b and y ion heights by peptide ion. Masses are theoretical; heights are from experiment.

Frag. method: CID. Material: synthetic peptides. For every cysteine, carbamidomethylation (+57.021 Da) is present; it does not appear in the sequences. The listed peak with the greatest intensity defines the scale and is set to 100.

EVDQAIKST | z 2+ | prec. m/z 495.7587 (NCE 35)
207.098 16 y2
229.118 6 b2
324.190 3 y6^2+
335.193 100 y3
344.145 2 b3
381.703 13 y7^2+
392.714 2 b7^2+
431.237 10 y8^2+
436.230 76 b8^2+
448.277 22 y4
472.204 9 b4
519.314 19 y5
543.241 7 b5
647.372 8 y6
656.325 36 b6
762.399 25 y7
784.420 20 b7
861.468 1 y8
871.452 22 b8

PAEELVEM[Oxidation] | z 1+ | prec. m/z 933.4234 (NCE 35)
295.096 2 y2
298.140 16 b3
394.164 3 y3
427.182 29 b4
507.248 7 y4
540.266 67 b5
636.291 5 y5
639.335 100 b6
765.333 3 y6
768.377 92 b7

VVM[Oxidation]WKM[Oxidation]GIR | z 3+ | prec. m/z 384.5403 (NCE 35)
175.119 2 y1
199.144 13 b2
310.681 2 y5^2+
330.681 2 b5^2+
345.224 3 y3
346.180 4 b3
403.721 9 y6^2+
404.198 6 b6^2+
477.238 100 y7^2+
492.260 3 y4
526.773 59 y8^2+
532.259 2 b4